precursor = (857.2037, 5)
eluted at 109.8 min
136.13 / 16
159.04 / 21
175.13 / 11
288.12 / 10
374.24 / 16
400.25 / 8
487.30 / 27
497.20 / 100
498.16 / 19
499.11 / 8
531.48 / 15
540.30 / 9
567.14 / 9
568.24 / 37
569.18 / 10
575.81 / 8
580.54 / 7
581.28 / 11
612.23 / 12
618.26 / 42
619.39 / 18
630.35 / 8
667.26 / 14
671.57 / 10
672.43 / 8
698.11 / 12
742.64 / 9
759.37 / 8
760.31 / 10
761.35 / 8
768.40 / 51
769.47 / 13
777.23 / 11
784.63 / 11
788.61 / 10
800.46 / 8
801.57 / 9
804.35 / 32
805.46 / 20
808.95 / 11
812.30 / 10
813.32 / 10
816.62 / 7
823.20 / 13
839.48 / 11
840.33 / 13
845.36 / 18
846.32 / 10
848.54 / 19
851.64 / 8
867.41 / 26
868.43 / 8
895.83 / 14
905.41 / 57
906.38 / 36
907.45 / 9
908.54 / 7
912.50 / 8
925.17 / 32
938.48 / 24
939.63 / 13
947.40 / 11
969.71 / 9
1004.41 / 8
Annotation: 175.13 y1 +R, 374.24 y3 +AQ, 487.30 y4 +L, 618.26 y5 +M, 804.35 y6 +W, 905.41 y7 +T, 1004.41 y8 +V, 813.32 y13(2+), 845.36 b7, 497.20 b8(2+) +M(ox), 540.30 b9(2+) +S, 925.17 b23(3+), 159.04 imm. W, 619.39 y5 iso1, 805.46 y6 iso1, 846.32 b7 iso1, 906.38 y7 iso1
ID: LRPEDSFM(ox)SVYPM(ox)QTEHHQTPLDYNTQVTWMLAQR
Certainty: 0.98
PTMs: oxidation on M8 and oxidation on M13; Molecular formula: C187H281N51O59S3; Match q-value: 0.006; Measured neutral mass: 4280.982 Da; Stretches of unproven order: L1-F7, V10-L22, Y24-Q27, A33-Q34

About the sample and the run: The protease here was trypsin. Fragmentation method: HCD. Low-resolution MS/MS; allow 0.5 m/z on fragment masses.